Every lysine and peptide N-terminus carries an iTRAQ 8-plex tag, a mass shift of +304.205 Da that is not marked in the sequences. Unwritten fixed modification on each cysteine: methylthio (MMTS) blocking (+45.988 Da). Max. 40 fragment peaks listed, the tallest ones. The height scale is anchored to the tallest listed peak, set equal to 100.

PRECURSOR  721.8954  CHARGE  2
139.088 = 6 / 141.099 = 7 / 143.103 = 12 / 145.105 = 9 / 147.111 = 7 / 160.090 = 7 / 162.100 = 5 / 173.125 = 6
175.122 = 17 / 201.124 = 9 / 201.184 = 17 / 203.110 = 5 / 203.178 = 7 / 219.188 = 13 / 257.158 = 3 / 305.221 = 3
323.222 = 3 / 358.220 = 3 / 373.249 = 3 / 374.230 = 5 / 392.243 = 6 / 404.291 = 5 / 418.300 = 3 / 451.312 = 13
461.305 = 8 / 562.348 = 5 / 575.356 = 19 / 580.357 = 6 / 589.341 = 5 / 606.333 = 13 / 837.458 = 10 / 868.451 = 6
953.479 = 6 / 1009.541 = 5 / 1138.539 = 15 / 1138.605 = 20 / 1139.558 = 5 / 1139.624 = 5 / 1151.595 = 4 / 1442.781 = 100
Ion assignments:
175.122 y1
575.356 y5
837.458 y7
392.243 b1
606.333 b3
868.451 b5
257.158 y2-NH3
1151.595 b8-H2O
Candidate: SVDFDSLTVR
How sure: 90%
Modifications: only the fixed ones
Formula: C56[13C]7H103N16[15N]O21
Calculated monoisotopic mass: 1441.7720 Da
Precursor mass error: +3.0 ppm
Share of listed intensity explained: 19%
Source protein: CD2-associated protein (CD2AP, Q9Y5K6)
Protein's organism: Homo sapiens
Precursor neutral mass: 1441.776 Da
Stretches of unproven order: V2-D3, F4-D5, S6-V9

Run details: In terms of species, the sample is from Homo sapiens. Sample conditions: strain: Calu-3; material: cells. The proteins were cleaved with trypsin. The data come from TripleTOF 5600.